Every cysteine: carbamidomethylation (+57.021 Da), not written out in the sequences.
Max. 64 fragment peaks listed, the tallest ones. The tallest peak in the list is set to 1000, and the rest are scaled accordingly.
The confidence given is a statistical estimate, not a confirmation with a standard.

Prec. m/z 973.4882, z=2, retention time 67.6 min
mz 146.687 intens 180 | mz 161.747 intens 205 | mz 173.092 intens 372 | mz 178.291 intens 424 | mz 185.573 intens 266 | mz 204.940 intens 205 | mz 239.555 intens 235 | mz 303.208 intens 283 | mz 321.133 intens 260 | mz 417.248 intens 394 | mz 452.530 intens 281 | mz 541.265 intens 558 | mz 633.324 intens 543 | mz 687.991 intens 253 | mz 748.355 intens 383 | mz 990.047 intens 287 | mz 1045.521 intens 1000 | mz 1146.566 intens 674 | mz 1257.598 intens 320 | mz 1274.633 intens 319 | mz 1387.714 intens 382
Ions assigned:
173.092: b2+
303.208: y3+
417.248: y4+
541.265: b6-H2O+
633.324: y6+
748.355: y7+
1045.521: y10+
1146.566: y11+
1257.598: y12-NH3+
1274.633: y12+
1387.714: y13+
ID: TAADSLLQTPTVDSENGVK
Posterior probability: 99%
Could also be: none found
Modified residues: none; Monoisotopic mass: 1944.9640 Da; Precursor error: -1.1 ppm; Bonds covered: 9 of 18; Measured neutral mass: 1944.962 Da; Termini: one end was not made by the enzyme

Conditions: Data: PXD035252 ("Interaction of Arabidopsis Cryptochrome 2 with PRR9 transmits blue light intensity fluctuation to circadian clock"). This sample is of Arabidopsis thaliana origin. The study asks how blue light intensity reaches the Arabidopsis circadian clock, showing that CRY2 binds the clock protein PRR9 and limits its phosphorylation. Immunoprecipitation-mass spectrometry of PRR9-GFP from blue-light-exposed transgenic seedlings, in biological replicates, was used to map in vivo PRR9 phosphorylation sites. Conditions of this sample: genotype: PRR9:PRR9-GFP transgenic; material: seedlings; treatment: blue light 40 µmol m-2 s-1; time: 5 h blue light from ZT0 (ZT5); medium: MS medium with 3% sucrose; extract: GFP-Trap immunoprecipitation of PRR9-GFP, on-bead trypsin digest. Protease: trypsin. Tandem mass spectra were obtained on Orbitrap Fusion Lumos by means of HCD fragmentation.